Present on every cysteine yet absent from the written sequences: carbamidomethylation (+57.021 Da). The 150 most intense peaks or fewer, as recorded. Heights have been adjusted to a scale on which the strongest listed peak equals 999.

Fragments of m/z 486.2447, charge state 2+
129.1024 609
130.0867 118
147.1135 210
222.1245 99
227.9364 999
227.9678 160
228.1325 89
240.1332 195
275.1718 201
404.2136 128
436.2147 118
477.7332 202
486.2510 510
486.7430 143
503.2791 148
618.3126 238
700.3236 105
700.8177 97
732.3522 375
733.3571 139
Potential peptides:
  [Gln->pyro-Glu]-QKNDVEGAK (prob. 99%)
Modified residues: cyclisation to pyroglutamate on the N-terminus
Theoretical neutral mass: 970.4720 Da
Mass error: +3.0 ppm
Bonds covered: 6 of 8
Matched peaks: 147.1135 y1+, 275.1718 y3+, 404.2136 y4+, 503.2791 y5+, 618.3126 y6+, 732.3522 y7+, 240.1332 b2+, 129.1024 y1-H2O+, 130.0867 y1-NH3+, 222.1245 b2-H2O+, 477.7332 prec-NH3++, 733.3571 y7+ isotope

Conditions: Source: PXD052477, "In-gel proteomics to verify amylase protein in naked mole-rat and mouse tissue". The study's record names Mus musculus and Heterocephalus glaber. Sample conditions: extract: in-gel tryptic digest. Peptides were generated by digestion with trypsin. How were the spectra acquired? On Orbitrap Exploris 480, using HCD.